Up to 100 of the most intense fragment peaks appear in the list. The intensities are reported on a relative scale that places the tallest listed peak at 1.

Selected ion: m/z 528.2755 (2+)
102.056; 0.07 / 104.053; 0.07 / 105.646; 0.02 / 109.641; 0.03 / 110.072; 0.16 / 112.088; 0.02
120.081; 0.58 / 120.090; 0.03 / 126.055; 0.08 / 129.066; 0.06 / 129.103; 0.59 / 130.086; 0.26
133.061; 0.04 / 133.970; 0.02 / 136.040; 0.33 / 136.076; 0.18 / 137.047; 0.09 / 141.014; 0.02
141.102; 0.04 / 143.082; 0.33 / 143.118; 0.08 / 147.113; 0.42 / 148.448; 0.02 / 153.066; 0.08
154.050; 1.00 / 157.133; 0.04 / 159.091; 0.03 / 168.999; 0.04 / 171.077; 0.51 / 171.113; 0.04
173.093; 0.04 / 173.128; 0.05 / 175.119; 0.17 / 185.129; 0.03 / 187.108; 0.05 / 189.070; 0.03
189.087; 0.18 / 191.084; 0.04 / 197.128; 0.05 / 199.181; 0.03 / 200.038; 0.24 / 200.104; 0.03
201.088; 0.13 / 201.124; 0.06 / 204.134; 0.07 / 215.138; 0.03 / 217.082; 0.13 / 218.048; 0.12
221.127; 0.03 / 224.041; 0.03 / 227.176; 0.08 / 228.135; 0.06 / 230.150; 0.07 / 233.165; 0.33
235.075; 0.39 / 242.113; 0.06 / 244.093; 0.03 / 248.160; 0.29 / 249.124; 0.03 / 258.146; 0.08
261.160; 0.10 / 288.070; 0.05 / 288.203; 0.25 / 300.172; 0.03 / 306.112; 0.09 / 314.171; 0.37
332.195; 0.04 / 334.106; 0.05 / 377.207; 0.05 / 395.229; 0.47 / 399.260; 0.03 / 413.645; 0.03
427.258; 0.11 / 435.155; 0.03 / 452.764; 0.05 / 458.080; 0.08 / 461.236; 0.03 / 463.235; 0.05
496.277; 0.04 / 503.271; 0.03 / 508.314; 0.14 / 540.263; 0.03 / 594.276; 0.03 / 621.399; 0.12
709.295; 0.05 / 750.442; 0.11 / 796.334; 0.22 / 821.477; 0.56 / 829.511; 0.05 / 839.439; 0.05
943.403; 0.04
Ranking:
1. SM(+15.99)AEIIFTK | 0.99
PTMs: oxidation on M2 | Molecular formula: C47H78N10O15S | Mass error: -0.4 ppm | Share of listed intensity explained: 46% | Bonds covered: 7 of 8 | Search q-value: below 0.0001 | Protein's organism: Bacillus subtilis | Measured neutral mass: 1054.536 Da
Ions assigned: 147.113 is y1 +K | 248.160 is y2 +T | 395.229 is y3 +F | 508.314 is y4 +I | 621.399 is y5 +I | 750.442 is y6 +E | 821.477 is y7 +A | 235.075 is b2 +SM(+15.99) | 306.112 is b3 +A | 435.155 is b4 +E | 129.103 is y1-H2O | 130.086 is y1-NH3 | 230.150 is y2-H2O | 171.077 is b2-CH4SO | 242.113 is b3-CH4SO | 496.277 is precursor-CH4SO 2+ | 314.171 is internal AEI | 427.258 is internal AEII | 102.056 is Imm-E | 104.053 is Imm-M | 120.081 is Imm-F

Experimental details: Organism(s): Bacillus subtilis subsp. subtilis str. 168. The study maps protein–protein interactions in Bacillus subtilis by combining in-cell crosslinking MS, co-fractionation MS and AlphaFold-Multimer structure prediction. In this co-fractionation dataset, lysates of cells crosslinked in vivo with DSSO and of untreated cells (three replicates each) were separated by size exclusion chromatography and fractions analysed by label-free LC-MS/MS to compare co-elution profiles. Conditions of this sample: strain: 168. Digested with trypsin. The data come from Q Exactive.